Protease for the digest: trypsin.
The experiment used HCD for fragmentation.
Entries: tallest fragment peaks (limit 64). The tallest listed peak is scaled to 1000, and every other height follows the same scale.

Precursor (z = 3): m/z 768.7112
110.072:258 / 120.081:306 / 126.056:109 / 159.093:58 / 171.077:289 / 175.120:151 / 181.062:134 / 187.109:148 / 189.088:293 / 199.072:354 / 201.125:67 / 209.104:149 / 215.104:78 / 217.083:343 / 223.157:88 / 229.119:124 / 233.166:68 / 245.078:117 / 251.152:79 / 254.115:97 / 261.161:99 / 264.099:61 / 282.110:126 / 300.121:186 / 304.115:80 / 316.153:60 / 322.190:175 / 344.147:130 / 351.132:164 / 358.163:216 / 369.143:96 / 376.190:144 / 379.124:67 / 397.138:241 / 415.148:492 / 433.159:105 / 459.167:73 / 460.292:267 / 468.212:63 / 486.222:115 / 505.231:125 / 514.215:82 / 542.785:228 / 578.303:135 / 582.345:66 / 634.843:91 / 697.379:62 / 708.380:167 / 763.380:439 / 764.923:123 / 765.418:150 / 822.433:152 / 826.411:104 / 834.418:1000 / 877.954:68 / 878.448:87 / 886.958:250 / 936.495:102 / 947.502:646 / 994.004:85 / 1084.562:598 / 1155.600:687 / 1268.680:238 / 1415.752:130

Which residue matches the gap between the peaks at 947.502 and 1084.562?
A difference of 137.060 is observed; it matches histidine (H), residue mass 137.059.

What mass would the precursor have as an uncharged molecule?
Evaluating 3 × (m/z − 1.00728) gives 2303.112 Da.

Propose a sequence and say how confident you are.
ESTDVEDLFIAHIAGMDTLAR
Match confidence: 0.99
Alternative assignments: nothing close

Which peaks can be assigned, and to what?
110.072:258 imm(H) / 120.081:306 imm(F) / 126.056:109 unknown / 159.093:58 unknown / 171.077:289 unknown / 175.120:151 y_1 / 181.062:134 unknown / 187.109:148 internal DV-CO / 189.088:293 a_2 / 199.072:354 b_2-H2O / 201.125:67 internal VE-CO / 209.104:149 internal AH / 215.104:78 internal DV / 217.083:343 b_2 / 223.157:88 internal HI-CO / 229.119:124 internal VE / 233.166:68 internal LF-CO / 245.078:117 internal ED / 251.152:79 internal HI / 254.115:97 unknown / 261.161:99 internal LF / 264.099:61 unknown / 282.110:126 unknown / 300.121:186 b_3-H2O / 304.115:80 internal STD / 316.153:60 internal TDV / 322.190:175 internal IAH / 344.147:130 internal DVE / 351.132:164 unknown / 358.163:216 internal EDL / 369.143:96 unknown / 376.190:144 internal DLF / 379.124:67 unknown / 397.138:241 unknown / 415.148:492 b_4-H2O / 433.159:105 b_4 / 459.167:73 unknown / 460.292:267 y_4 / 468.212:63 unknown / 486.222:115 unknown / 505.231:125 internal EDLF / 514.215:82 b_5-H2O / 542.785:228 y_10²⁺ / 578.303:135 y_11²⁺ / 582.345:66 unknown / 634.843:91 y_12²⁺ / 697.379:62 unknown / 708.380:167 y_13²⁺ / 763.380:439 y_7 / 764.923:123 y_14²⁺ / 765.418:150 y_14²⁺ 13C / 822.433:152 y_15²⁺ / 826.411:104 unknown / 834.418:1000 y_8 / 877.954:68 y_16-H2O²⁺ / 878.448:87 y_16-NH3²⁺ / 886.958:250 y_16²⁺ / 936.495:102 y_17²⁺ / 947.502:646 y_9 / 994.004:85 y_18²⁺ / 1084.562:598 y_10 / 1155.600:687 y_11 / 1268.680:238 y_12 / 1415.752:130 y_13

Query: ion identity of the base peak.
m/z 834.418: y_8, the last 8 residues (AGMDTLAR), charge 1+.

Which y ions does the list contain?
y1, y4, y7, y8, y9, y10, y11, y12, y13, y14, y15, y16, y17 and y18.

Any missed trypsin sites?
The peptide contains none.